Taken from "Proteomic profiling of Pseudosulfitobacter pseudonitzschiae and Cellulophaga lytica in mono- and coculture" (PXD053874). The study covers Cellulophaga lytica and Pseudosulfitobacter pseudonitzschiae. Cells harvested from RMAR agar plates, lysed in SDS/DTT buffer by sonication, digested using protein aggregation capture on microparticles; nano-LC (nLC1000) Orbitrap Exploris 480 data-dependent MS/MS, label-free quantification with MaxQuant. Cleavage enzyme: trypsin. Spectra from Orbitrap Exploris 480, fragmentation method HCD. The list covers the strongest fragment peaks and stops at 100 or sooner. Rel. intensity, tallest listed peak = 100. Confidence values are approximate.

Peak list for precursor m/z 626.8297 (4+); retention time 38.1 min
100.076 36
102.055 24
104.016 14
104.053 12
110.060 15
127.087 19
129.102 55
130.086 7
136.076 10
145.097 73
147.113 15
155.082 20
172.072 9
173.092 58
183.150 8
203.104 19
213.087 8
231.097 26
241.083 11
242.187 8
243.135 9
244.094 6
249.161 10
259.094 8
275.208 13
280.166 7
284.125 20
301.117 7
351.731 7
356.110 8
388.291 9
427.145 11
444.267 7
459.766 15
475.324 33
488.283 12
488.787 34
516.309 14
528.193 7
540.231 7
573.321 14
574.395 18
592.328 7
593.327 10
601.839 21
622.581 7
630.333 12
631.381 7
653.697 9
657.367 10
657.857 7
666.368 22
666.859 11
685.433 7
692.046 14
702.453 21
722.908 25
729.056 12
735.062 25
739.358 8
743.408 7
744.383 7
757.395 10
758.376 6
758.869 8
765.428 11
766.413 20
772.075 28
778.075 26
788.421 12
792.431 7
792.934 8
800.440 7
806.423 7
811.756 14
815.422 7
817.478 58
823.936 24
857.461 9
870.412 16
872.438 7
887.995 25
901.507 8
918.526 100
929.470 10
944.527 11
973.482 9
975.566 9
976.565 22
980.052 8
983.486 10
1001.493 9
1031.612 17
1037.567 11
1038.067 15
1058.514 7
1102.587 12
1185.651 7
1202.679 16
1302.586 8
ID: ATEEDALKAMLEGNLTDQVSLKK - 99%
Error: +2.3 ppm; Bond coverage: 22 of 22; Order taken from the database: none
Explained peaks: 147.113 y1 +K | 275.208 y2 +K | 388.291 y3 +L | 475.324 y4 +S | 574.395 y5 +V | 702.453 y6 +Q | 351.731 y6++ | 817.478 y7 +D | 918.526 y8 +T | 459.766 y8++ | 1031.612 y9 +L | 516.309 y9++ | 573.321 y10++ +N | 1202.679 y11 +G | 601.839 y11++ | 666.368 y12++ +E | 722.908 y13++ +L | 788.421 y14++ +M | 823.936 y15++ +A | 887.995 y16++ +K | 592.328 y16+++ | 944.527 y17++ +L | 980.052 y18++ +A | 653.697 y18+++ | 1037.567 y19++ +D | 692.046 y19+++ | 735.062 y20+++ +E | 778.075 y21+++ +E | 811.756 y22+++ +T | 173.092 b2 +AT | 929.470 b9 | 129.102 y1-H2O | 130.086 y1-NH3 | 685.433 y6-NH3 | 800.440 y7-NH3 | 901.507 y8-NH3 | 1185.651 y11-NH3 | 593.327 y11-NH3++ | 657.367 y12-H2O++ | 657.857 y12-NH3++ | 815.422 y15-NH3++ | 155.082 b2-H2O | 284.125 b3-H2O | 528.193 b5-H2O | 145.097 a2 | 622.581 prec-NH3++++ | 172.072 internal-GN | 203.104 internal-TE-CO | 213.087 internal-TE-H2O | 231.097 internal-TE | 241.083 internal-EE-H2O | 242.187 internal-LK | 243.135 internal-LE | 244.094 internal-DQ | 259.094 internal-EE | 301.117 internal-EGN | 444.267 internal-LKAM | 102.055 immonium E | 104.053 immonium M | 1038.067 y19++ 13C